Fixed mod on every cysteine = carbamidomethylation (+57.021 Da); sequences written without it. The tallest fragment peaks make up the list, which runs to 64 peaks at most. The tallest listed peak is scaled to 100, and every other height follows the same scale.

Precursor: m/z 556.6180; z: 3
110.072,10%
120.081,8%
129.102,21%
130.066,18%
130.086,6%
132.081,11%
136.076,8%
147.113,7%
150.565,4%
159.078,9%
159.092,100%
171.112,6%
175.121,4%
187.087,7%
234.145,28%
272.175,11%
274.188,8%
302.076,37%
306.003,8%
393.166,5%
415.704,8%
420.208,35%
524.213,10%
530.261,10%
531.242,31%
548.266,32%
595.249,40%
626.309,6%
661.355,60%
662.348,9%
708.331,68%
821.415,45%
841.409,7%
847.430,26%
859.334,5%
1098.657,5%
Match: DAAHEALLWLQGESK (99%)
Modifications: none | Elemental formula: C74H114N20O24 | Calculated mass: 1666.8315 Da | Error: +0.4 ppm | Intensity explained: 77% | Bond coverage: 9 of 14 | Neutral mass: 1666.832 Da
Fragment assignments:
m/z 147.113: y1
m/z 234.145: y2
m/z 420.208: y4
m/z 548.266: y5
m/z 661.355: y6
m/z 847.430: y7
m/z 524.213: b5
m/z 595.249: b6
m/z 708.331: b7
m/z 821.415: b8
m/z 129.102: y1-H2O
m/z 130.086: y1-NH3
m/z 530.261: y5-H2O
m/z 531.242: y5-NH3
m/z 415.704: y7-NH3^2+
m/z 159.078: a2
m/z 110.072: imm. H
m/z 159.092: imm. W

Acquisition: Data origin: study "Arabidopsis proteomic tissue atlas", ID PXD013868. Taxonomy: Arabidopsis thaliana. Sample conditions: strain: Columbia-0; genotype: wild type. Digestion of the proteins employed trypsin. The instrument in this experiment was Q Exactive HF; ions were fragmented by HCD.